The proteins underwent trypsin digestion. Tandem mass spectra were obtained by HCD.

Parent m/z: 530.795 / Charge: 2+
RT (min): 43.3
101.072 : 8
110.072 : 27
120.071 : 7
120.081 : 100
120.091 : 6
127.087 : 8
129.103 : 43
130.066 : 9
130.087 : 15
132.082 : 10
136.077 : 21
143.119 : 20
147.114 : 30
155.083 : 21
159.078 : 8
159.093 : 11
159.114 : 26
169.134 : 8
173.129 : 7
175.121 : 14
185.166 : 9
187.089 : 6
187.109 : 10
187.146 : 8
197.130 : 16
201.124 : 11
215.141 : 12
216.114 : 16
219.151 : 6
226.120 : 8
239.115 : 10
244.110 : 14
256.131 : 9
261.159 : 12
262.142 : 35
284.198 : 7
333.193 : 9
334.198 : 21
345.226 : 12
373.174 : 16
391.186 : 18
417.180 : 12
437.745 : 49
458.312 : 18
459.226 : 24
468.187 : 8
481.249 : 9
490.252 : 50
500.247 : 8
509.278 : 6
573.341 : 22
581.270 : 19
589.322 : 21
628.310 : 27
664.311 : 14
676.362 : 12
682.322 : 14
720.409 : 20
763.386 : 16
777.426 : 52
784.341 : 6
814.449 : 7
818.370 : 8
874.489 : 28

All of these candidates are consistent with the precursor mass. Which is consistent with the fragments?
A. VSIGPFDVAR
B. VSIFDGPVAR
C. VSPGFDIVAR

C; VSPGFDIVAR.

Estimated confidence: almost certain
Explained peaks:
y1 175.121
y3 345.226
y4 458.312
y5 573.341
y6 720.409
y7 777.426
y8 874.489
y8++ 437.745
b2 187.109
a2 159.114
IVA internal 284.198
PGFD internal 417.180
imm F 120.081